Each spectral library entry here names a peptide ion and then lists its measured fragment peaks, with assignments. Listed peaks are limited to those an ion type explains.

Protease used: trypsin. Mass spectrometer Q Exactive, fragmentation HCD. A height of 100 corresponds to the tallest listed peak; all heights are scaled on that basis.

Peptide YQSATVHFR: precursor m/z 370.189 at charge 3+
136.08,100 = imm(Y)
459.25,29 = y3
175.12,25 = y1
322.19,15 = y2
558.31,14 = y4
659.36,13 = y5
120.08,12 = imm(F)
110.07,11 = imm(H)
84.04,11 = imm(Q-NH3)
131.08,10 = internal SA-CO
464.74,10 = y8-NH3++
230.13,9 = y3++
330.18,9 = y5++
101.07,8 = imm(Q)
464.24,7 = y8-H2O++
173.13,7 = internal TV-CO
159.08,6 = internal SA
409.22,5 = y7++
365.71,5 = y6++
730.39,4 = y6
112.09,4 = imm(R-NH3)
260.12,4 = internal SAT
292.13,3 = b2
279.66,3 = y4++
201.12,3 = internal TV
Est. probability: 0.99